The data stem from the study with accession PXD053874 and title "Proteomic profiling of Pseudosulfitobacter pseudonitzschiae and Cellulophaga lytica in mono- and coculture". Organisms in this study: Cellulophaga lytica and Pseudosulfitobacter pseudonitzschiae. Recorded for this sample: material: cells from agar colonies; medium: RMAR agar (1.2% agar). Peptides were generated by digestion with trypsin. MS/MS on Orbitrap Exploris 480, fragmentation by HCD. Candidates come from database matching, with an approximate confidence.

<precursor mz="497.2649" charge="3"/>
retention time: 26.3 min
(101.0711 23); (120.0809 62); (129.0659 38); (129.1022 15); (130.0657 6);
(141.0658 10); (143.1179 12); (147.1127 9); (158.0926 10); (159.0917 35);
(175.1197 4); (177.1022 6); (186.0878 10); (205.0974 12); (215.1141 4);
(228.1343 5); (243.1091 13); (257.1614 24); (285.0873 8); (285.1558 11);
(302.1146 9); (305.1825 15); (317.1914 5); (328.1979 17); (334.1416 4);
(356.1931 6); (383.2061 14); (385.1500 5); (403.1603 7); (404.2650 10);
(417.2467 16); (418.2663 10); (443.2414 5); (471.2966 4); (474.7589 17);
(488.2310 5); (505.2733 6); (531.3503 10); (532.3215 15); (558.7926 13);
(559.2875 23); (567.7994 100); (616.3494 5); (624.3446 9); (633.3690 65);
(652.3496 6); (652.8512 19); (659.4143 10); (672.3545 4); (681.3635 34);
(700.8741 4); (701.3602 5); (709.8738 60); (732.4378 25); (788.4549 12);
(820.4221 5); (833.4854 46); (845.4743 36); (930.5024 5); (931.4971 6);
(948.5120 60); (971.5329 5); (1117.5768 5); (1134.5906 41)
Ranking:
1. AGGGIWDTVTQTRK (firm, 99%)
Formula: C64H104N20O21
Error: +2.9 ppm
Bond coverage: 12 of 13
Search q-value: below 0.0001
Taxon: Cellulophaga lytica
Neutral mass: 1488.773 Da
Interpreted peaks: y1 147.1127 | y3 404.2650 | y4 532.3215 | y5 633.3690 | y5 2+ 317.1914 | y6 732.4378 | y7 833.4854 | y7 2+ 417.2467 | y8 948.5120 | y8 2+ 474.7589 | y9 1134.5906 | y9 2+ 567.7994 | y10 2+ 624.3446 | y11 2+ 652.8512 | y12 2+ 681.3635 | y13 2+ 709.8738 | b2 129.0659 | b3 186.0878 | b4 243.1091 | b5 356.1931 | y1-H2O 129.1022 | y8-H2O 930.5024 | y9-H2O 2+ 558.7926 | y9-NH3 2+ 559.2875 | y12-H2O 2+ 672.3545 | y13-H2O 2+ 700.8741 | y13-NH3 2+ 701.3602 | a2 101.0711 | a3 158.0926 | a4 215.1141 | a5 328.1979 | int(GGI) 228.1343 | int(GGGI) 285.1558 | int(WD) 302.1146 | int(WDT-H2O) 385.1500 | int(WDT) 403.1603 | imm(W) 159.0917